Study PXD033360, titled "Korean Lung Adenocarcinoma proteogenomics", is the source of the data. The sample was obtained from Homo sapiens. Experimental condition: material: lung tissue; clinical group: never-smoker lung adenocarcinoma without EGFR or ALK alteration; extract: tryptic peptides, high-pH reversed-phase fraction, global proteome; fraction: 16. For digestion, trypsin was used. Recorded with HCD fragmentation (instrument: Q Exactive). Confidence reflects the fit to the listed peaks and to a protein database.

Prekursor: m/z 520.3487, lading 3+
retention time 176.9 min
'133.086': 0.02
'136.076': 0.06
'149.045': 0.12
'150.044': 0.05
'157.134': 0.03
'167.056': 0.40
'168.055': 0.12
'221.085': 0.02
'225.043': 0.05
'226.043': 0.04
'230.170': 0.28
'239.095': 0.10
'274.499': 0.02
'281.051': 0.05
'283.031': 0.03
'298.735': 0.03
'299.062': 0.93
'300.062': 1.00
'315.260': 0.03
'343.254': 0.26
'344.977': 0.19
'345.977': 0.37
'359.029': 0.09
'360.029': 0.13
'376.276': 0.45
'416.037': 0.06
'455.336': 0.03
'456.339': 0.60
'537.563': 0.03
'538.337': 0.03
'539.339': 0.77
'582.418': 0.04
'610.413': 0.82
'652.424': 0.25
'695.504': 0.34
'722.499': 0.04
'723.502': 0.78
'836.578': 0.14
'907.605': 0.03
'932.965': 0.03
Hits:
1) [+229.1629]-LLPGILALYK[+229.1629]	0.99
PTMs: a TMT 6/10/11-plex tag on the N-terminus and a TMT 6/10/11-plex tag on K10
Formula: C71[13C]8H133N13[15N]2O16
Calculated mass: 1558.0264 Da
Mass error: -1.4 ppm
Matched intensity: 54%
Backbone bonds with an ion: 8 of 9
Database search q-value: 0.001
Protein match: Maestro heat-like repeat-containing protein family member 1 (MROH1, Q8NDA8)
Location: 266-275
Taxon: Homo sapiens
Fragment ions: 610.413 -> b4; 723.502 -> b5; 539.339 -> y2; 456.339 -> b2; 376.276 -> y1; 695.504 -> a5; 230.170 -> tag ion; 343.254 -> b1; 652.424 -> y3; 836.578 -> b6; 136.076 -> imm Y; 582.418 -> a4; 315.260 -> a1